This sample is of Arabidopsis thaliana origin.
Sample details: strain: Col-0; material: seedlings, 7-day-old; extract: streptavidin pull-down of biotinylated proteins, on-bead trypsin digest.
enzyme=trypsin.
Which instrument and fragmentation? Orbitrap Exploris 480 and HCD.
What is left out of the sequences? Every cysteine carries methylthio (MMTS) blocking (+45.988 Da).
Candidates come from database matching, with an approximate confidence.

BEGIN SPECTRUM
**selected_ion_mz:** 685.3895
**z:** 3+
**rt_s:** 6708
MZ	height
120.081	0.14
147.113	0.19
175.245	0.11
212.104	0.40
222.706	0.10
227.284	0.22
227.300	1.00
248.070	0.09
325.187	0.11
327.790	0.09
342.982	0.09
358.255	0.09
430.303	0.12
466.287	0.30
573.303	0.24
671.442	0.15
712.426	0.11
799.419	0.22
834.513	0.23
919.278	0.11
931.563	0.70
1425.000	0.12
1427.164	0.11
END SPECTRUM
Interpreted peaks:
* 147.113 = y1+ +K
* 430.303 = y4+ +AIV
* 671.442 = y6+ +LQ
* 834.513 = y7+ +Y
* 931.563 = y8+ +P
* 466.287 = y8++
* 799.419 = b7+
* 325.187 = internal LPN
* 573.303 = internal PYLQA
Proposed peptide: LVQETDLPNLPYLQAIVK [0.90]
Mods: none
Theoretical neutral mass: 2053.1459 Da
Precursor error: +0.4 ppm
Explained intensity: 45%